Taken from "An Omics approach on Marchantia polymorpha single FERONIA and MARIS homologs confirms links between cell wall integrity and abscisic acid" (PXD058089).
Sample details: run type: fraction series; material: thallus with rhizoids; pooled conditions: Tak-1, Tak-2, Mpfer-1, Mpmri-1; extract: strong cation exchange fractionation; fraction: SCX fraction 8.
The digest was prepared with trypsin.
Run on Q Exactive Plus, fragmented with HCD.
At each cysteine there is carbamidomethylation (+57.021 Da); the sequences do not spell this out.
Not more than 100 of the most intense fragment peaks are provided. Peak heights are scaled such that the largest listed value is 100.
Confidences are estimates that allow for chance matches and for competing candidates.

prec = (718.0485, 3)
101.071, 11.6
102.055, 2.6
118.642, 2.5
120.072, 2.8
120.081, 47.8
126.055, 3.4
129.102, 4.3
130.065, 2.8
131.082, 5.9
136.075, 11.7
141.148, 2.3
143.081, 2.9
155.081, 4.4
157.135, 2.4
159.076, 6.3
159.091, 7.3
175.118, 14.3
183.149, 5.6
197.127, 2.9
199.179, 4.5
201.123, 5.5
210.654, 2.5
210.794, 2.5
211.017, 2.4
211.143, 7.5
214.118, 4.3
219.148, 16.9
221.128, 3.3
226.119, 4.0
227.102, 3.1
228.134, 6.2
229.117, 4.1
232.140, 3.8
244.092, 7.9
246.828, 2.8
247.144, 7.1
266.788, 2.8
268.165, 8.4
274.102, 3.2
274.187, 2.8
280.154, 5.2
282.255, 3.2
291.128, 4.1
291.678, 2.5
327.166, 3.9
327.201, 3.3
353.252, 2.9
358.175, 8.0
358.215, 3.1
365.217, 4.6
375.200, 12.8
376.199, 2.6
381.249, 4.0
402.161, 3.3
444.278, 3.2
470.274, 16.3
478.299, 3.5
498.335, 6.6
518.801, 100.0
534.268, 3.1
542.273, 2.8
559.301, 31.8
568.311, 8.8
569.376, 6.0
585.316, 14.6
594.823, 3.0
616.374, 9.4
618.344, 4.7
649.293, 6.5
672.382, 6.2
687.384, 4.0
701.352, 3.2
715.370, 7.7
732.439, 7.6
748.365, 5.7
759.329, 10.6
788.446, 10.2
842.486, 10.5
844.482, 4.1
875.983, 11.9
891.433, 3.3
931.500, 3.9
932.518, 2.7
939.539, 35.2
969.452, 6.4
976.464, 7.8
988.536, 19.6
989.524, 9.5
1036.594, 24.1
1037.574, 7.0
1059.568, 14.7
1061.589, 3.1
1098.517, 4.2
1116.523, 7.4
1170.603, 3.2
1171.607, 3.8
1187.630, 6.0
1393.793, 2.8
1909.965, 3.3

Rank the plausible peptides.
SADQPPYPLFPPGLIPGMVR
Assignment confidence: firm, 99%

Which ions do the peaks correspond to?
* 101.07 = Q immonium
* 120.08 = F immonium
* 131.08 = a2
* 136.08 = Y immonium
* 155.08 = internal-PG
* 159.08 = b2
* 175.12 = y1
* 183.15 = internal-PL-CO
* 211.14 = internal-PL
* 226.12 = internal-QP
* 244.09 = internal-DQ
* 268.17 = internal-PGL
* 274.10 = b3
* 274.19 = y2
* 280.15 = y5++
* 358.18 = internal-PPY
* 365.22 = internal-PPGL
* 381.25 = internal-PGLI
* 402.16 = b4
* 470.27 = y9++
* 478.30 = internal-PPGLI
* 518.80 = y10++
* 542.27 = y5-NH3
* 559.30 = y5
* 568.31 = internal-PPYPL
* 672.38 = y6
* 759.33 = b7
* 842.49 = y8
* 875.98 = y16++
* 931.50 = y17-NH3++
* 939.54 = y9
* 969.45 = b9
* 988.54 = y18-H2O++
* 1036.59 = y10
* 1098.52 = b10-H2O
* 1116.52 = b10
* 1393.79 = y13

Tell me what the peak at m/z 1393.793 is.
The signal at m/z 1393.793 corresponds to y13, namely the last 13 residues (PLFPPGLIPGMVR), charge 1+.

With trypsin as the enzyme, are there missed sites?
Missed cleavages: none.